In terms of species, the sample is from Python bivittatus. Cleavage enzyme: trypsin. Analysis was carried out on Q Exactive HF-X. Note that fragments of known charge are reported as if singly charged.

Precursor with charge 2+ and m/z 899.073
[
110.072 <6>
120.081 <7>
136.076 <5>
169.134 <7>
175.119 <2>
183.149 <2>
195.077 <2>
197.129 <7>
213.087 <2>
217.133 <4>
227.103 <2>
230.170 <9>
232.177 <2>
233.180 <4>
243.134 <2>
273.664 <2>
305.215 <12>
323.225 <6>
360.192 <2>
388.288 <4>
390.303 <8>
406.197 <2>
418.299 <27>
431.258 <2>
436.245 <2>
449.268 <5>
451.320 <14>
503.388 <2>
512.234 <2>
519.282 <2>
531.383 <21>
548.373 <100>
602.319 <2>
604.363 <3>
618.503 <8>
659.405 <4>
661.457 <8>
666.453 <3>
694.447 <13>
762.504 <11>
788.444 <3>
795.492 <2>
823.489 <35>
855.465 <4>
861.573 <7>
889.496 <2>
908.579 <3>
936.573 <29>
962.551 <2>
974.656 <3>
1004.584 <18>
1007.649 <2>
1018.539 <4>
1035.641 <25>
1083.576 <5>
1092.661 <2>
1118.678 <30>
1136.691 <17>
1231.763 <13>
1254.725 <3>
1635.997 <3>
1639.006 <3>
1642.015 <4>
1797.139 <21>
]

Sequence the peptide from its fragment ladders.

Charge 2+ and m/z 899.073 put the neutral mass of the precursor at 1796.131 Da.

We read the y series from the C-terminus, starting from water plus a proton (19.018):
y1 451.320: +432.302 = K(+304.21)
y2 548.373: +97.053 = P
y3 661.457: +113.084 = L/I
y4 762.504: +101.047 = T
y5 861.573: +99.069 = V
y6 974.656: +113.083 = L/I
Last y -> MH+ (whole peptide): 822.48 = a gap (residues unknown)

b series, N-terminal residue first, counted from a proton (1.007):
b1 418.299: +417.292 = L/I with the terminal +304.21
b2 531.383: +113.084 = L/I
b3 694.447: +163.064 = Y
b4 823.489: +129.042 = E
b5 936.573: +113.084 = L/I
b6 1035.641: +99.068 = V
b7 1136.691: +101.050 = T
Between the last b ion and the whole peptide (MH+ - H2O): 642.44 = a gap (residues unknown)

The assignment is [+304.2071]-LLYELVTIPK[+304.2071], and calculation gives its mass as 1796.131 Da. The masses do not tell L from I, so that choice is not read from the ladders.

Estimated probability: 99%
Identified fragments: 451.320: y1; 548.373: y2; 661.457: y3; 762.504: y4; 861.573: y5; 974.656: y6; 418.299: b1; 531.383: b2; 694.447: b3; 823.489: b4; 936.573: b5; 1035.641: b6; 1136.691: b7; 1118.678: b7-H2O; 1231.763: b8-H2O; 390.303: a1; 503.388: a2; 666.453: a3; 795.492: a4; 908.579: a5; 1007.649: a6; 1797.139: p; 243.134: internal EL; 406.197: internal LYE; 519.282: internal LYEL; 136.076: imm Y; 305.215: tag ion